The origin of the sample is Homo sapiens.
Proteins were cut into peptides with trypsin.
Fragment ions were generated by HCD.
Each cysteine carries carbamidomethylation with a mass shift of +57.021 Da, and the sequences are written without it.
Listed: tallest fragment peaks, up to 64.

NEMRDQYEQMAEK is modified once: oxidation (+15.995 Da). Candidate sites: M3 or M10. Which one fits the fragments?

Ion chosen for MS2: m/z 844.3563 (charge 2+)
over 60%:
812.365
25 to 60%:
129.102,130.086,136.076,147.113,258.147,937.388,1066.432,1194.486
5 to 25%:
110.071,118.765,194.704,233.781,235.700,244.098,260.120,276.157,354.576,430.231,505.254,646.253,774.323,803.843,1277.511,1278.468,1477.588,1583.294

M10 fits b7 at 937.388, b8 at 1066.432 and b9 at 1194.486; the alternative, M3, fails to. The site of modification is M10; the peptide is NEMRDQYEQM[Oxidation]AEK.

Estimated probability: 0.99
Matched peaks:
  129.10 y1-H2O
  130.09 y1-NH3
  136.08 immonium Y
  147.11 y1
  258.15 y2-H2O
  276.16 y2
  430.23 y4-CH4SO
  774.32 b6
  812.37 p-CH4SO 2+
  937.39 b7
  1066.43 b8
  1194.49 b9